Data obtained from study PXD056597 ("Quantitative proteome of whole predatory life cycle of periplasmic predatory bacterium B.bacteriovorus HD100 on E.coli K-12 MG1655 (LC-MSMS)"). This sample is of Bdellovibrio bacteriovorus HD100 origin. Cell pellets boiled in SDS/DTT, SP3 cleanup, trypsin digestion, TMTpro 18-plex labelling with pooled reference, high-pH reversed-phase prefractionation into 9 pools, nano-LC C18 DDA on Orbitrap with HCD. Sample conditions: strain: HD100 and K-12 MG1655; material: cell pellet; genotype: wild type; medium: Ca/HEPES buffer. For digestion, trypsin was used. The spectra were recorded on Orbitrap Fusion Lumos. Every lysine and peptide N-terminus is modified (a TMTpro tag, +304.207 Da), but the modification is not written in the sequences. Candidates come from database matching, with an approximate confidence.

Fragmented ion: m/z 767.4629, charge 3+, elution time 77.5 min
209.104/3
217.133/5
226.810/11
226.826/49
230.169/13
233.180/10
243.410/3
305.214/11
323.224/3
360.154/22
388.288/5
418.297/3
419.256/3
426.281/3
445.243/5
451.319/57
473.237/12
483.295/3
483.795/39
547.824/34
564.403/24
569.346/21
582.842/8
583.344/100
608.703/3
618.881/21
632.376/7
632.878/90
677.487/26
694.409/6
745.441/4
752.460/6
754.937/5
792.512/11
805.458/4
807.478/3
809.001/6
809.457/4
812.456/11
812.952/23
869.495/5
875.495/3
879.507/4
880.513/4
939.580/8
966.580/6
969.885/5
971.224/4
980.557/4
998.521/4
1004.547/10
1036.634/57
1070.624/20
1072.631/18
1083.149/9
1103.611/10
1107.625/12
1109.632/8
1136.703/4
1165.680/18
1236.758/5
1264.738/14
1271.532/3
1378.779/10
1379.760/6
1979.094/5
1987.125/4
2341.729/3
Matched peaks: {"cleaved tag": 305.214, "int(PFD)": 360.154, "b1": 419.256, "b2^2": 426.281, "y1": 451.319, "int(PFDL)": 473.237, "b3^2": 483.795, "b4^2": 547.824, "y2": 564.403, "b5^2": 583.344, "b6^2": 632.878, "y3": 677.487, "b8^2": 754.937, "y4": 792.512, "b9^2": 812.456, "y5": 939.580, "b3": 966.580, "y6": 1036.634, "b5": 1165.680, "a6": 1236.758, "b6": 1264.738}
Hits: {"NKDQAVPFDLIK": 0.99}
Modifications: only the fixed ones
Matched intensity: 59%
Source protein: Peptidyl-dipeptidase (dcp, Q6MII6)
Species: Bdellovibrio bacteriovorus